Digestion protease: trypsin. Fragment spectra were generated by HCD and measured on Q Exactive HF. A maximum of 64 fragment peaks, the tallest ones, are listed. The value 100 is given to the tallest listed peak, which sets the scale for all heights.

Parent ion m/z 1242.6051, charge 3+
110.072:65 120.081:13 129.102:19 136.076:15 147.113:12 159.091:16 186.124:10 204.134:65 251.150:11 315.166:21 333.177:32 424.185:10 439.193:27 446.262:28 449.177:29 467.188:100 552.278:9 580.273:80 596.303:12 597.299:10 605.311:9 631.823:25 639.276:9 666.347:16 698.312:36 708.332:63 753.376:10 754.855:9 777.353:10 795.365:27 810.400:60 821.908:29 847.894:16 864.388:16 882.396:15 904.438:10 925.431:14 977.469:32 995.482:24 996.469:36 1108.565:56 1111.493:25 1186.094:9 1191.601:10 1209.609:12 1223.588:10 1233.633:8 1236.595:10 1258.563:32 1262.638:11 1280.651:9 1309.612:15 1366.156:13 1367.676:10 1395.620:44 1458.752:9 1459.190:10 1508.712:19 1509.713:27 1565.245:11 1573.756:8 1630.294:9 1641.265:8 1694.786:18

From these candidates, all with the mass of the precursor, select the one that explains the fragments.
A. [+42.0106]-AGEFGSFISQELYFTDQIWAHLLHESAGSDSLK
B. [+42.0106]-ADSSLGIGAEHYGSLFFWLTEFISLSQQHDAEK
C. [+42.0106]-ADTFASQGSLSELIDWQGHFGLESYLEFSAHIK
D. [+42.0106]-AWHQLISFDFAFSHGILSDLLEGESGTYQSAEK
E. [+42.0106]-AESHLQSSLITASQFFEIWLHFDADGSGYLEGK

E fits best. Matches among the b and y ions: 2 for A, 1 for B, 1 for C, 2 for D and 34 for E.

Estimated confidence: 0.99
Fragment annotation: {"b(4)": 467.19, "b(5)": 580.27, "H immonium": 110.07, "y(2)": 204.13, "b(6)": 708.33, "y(8)": 810.40, "b(10)": 1108.57, "y(13)": 1395.62, "y(13)^2": 698.31, "y(10)": 996.47, "y(3)": 333.18, "b(9)-H2O": 977.47, "y(12)": 1258.56, "b(4)-H2O": 449.18, "b(15)^2": 821.91, "y(4)": 446.26, "a(4)": 439.19, "b(7)": 795.37, "y(14)+i": 1509.71, "b(12)-H2O^2": 631.82, "y(11)": 1111.49, "b(9)": 995.48, "y(3)-H2O": 315.17, "y(14)": 1508.71, "y(1)-H2O": 129.10, "y(15)": 1694.79, "y(6)": 666.35, "W immonium": 159.09, "y(15)^2": 847.89, "b(8)-H2O": 864.39, "y(23)^2": 1309.61, "Y immonium": 136.08, "b(8)": 882.40, "y(9)": 925.43, "y(24)^2": 1366.16, "F immonium": 120.08, "y(1)": 147.11, "b(11)-H2O^2": 596.30, "b(11)": 1209.61, "y(28)-NH3^2": 1565.25, "b(12)-H2O": 1262.64, "internal HL": 251.15, "b(7)-H2O": 777.35, "y(7)": 753.38, "y(16)^2": 904.44, "precursor-H2O^3": 1236.60, "y(2)-H2O": 186.12, "internal FFE": 424.19, "b(11)-H2O": 1191.60, "b(13)": 1367.68, "b(11)^2": 605.31, "y(14)^2": 754.86, "b(12)": 1280.65, "a(5)": 552.28, "y(29)^2": 1630.29, "y(28)^2": 1573.76}